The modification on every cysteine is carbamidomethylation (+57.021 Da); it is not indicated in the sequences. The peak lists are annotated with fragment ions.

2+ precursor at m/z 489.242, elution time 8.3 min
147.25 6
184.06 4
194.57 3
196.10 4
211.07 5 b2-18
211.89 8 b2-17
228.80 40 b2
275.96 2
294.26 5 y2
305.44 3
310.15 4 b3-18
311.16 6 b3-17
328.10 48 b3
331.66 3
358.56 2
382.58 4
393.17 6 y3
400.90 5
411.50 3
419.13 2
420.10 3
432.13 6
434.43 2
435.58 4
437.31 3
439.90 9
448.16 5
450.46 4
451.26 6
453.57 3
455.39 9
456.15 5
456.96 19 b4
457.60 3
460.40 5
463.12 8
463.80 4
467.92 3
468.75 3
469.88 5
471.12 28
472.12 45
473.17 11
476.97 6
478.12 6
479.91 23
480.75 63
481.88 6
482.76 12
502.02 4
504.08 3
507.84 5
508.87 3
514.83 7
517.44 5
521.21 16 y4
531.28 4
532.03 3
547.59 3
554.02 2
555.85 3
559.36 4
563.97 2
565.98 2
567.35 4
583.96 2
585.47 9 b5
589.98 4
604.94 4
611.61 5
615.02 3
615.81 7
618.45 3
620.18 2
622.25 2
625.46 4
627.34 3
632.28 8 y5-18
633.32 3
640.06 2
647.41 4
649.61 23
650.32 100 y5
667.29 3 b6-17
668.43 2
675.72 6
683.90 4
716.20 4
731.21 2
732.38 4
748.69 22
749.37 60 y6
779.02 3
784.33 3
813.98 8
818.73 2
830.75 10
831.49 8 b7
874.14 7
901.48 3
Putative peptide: NNVEQVM(ox)K
Confidence: 0.99
PTMs: oxidation on M7
Matched intensity: 39%
From protein: 23S rRNA m(5)U-1939 methyltransferase (C8U37_10689, A0A2T5IMB5)
Position in protein: 105-112
Species: Trichococcus patagoniensis

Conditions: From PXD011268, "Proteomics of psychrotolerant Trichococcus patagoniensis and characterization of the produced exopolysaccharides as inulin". In terms of species, the sample is from Trichococcus patagoniensis. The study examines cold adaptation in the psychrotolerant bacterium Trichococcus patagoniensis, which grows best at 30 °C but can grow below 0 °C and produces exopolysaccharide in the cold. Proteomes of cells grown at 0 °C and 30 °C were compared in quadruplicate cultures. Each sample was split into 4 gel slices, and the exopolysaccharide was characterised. Conditions of this sample: strain: DSM 18806T; material: cells; treatment: growth at 0 °C; extract: French press lysate, in-gel tryptic digest; fraction: gel slice b. Digestion of the proteins employed trypsin. Precursors were fragmented using CID; instrument: LTQ Orbitrap. Fragment m/z values are accurate only to about 0.5.